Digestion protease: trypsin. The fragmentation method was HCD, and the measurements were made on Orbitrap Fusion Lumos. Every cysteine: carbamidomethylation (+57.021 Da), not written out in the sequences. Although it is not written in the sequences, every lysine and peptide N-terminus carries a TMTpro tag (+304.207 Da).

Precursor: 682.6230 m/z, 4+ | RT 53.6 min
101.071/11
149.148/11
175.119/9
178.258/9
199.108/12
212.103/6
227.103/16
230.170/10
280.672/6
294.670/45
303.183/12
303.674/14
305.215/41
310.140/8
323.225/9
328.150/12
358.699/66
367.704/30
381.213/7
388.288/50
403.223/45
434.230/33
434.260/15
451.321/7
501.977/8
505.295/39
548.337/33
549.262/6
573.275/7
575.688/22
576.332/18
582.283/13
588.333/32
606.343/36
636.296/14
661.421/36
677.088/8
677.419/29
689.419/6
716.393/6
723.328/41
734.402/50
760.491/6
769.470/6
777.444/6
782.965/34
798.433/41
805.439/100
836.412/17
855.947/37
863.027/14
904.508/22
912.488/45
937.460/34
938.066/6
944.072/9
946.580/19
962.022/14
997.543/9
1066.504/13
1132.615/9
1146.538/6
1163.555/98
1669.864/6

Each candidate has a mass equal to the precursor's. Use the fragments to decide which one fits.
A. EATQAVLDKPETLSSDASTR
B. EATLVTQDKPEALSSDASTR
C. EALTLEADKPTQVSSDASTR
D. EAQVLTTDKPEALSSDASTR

Option A, EATQAVLDKPETLSSDASTR. The b and y ion matches total 22 for A, 9 for B, 7 for C and 8 for D.

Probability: 0.99
Explained peaks: {"y1": 175.119, "y5": 549.262, "y6": 636.296, "y7": 723.328, "y8": 836.412, "y9": 937.460, "y10": 1066.504, "y11": 1163.555, "y11 2+": 582.283, "y12 2+": 798.433, "y13 2+": 855.947, "y14 2+": 912.488, "y15 2+": 962.022, "y16 2+": 997.543, "b1": 434.260, "b2": 505.295, "b3": 606.343, "b4": 734.402, "b5": 805.439, "b6": 904.508, "b8": 1132.615, "b9 2+": 782.965, "y6-NH3 2+": 310.140, "y11-NH3": 1146.538, "y11-H2O 2+": 573.275, "b3-H2O": 588.333, "b4-H2O": 716.393, "a5": 777.444, "int. PE-CO": 199.108, "int. PE": 227.103, "int. PET": 328.150, "int. DK": 548.337, "int. LDK": 661.421, "int. VLDK": 760.491, "imm Q": 101.071, "intact tag": 305.215}